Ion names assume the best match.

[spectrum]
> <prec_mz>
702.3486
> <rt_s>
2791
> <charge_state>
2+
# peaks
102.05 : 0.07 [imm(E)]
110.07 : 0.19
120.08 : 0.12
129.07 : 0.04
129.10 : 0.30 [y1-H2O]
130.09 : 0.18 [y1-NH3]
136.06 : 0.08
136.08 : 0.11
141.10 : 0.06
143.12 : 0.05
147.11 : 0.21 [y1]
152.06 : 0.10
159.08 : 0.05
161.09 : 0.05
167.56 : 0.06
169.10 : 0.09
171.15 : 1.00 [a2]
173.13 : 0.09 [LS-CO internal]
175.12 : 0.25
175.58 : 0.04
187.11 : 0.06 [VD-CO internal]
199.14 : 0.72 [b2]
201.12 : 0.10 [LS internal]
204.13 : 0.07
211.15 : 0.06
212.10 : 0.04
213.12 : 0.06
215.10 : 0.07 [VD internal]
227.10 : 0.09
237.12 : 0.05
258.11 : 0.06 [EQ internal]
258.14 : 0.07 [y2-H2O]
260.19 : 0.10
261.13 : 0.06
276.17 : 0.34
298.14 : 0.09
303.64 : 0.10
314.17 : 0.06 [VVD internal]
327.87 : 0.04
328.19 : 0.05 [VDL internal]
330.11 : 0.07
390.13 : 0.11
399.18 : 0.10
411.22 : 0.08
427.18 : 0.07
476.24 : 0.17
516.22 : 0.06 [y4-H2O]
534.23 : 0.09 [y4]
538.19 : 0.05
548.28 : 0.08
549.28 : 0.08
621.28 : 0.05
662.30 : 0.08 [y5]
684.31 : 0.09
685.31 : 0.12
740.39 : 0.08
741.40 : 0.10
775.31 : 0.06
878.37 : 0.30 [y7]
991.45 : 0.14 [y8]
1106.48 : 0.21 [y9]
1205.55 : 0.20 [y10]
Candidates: {"VVVDLSEQEEEK": 0.99}
Calculated mass: 1402.6828 Da | Precursor mass error: -0.1 ppm | Matched intensity: 53% | Bonds covered: 7 of 11 | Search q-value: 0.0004 | Residues the ladder does not order: S6-E7

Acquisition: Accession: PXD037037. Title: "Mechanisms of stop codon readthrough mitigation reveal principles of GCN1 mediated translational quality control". Species in the dataset: Caenorhabditis elegans and Homo sapiens. Digestion protease: trypsin. The instrument in this experiment was Q Exactive HF; ions were fragmented by HCD.